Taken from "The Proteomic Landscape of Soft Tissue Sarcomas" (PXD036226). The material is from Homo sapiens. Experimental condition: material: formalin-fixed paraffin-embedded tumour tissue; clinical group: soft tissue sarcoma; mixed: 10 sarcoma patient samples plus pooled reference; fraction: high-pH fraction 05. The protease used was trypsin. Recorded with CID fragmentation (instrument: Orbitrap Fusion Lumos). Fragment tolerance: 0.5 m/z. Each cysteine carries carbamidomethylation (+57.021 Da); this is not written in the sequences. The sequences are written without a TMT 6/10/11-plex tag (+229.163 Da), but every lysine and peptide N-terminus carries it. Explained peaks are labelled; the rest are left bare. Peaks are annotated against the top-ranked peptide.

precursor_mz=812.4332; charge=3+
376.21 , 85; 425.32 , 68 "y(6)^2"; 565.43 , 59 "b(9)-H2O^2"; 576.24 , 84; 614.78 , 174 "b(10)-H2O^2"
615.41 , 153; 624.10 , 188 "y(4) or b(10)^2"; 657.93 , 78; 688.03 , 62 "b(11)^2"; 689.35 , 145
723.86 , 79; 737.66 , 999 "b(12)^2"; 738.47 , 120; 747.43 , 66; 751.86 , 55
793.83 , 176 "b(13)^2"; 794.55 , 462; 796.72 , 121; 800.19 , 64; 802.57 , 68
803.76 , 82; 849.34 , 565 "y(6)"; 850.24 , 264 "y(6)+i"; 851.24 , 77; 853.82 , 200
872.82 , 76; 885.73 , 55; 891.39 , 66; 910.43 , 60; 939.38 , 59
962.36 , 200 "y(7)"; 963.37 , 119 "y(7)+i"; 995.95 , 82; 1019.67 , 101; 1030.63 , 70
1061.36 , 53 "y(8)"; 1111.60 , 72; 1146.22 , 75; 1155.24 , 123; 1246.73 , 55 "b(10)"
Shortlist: {"ALGFTDIVTVQVLPQCECR": "90%"}
Chemical formula: C103[13C]4H176N27[15N]O32S2
Monoisotopic mass: 2434.2551 Da
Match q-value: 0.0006
Protein: Integrin beta-2 (ITGB2, P05107)
Organism: Homo sapiens
Measured neutral mass: 2434.278 Da